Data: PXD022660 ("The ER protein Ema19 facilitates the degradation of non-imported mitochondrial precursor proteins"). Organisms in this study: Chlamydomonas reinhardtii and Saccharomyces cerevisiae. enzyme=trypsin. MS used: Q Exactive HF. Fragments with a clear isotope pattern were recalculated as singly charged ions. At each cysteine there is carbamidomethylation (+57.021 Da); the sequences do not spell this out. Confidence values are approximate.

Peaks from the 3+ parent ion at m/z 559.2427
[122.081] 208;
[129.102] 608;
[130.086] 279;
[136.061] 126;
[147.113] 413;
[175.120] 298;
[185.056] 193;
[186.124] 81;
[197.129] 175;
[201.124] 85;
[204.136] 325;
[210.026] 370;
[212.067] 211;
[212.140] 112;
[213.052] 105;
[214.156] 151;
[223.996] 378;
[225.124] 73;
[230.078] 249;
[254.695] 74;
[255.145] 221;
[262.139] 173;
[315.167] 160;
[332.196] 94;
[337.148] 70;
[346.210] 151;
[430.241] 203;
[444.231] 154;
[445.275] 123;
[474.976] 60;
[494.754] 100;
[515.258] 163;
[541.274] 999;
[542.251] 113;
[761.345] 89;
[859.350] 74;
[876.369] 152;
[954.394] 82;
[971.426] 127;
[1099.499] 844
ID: DNNNDDGDKQDIQGK (prob. 0.90)
Elemental formula: C64H102N22O31; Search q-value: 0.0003; Protein's organism: Saccharomyces cerevisiae; Stretches of unproven order: D1-N2, N3-D6, G7-D11
Annotated peaks: 129.102 y1-H2O; 130.086 y1-NH3; 147.113 y1; 186.124 y2-H2O; 204.136 y2; 212.067 b2-H2O; 213.052 b2-NH3; 230.078 b2; 315.167 y3-NH3; 332.196 y3; 445.275 y4; 494.754 y9++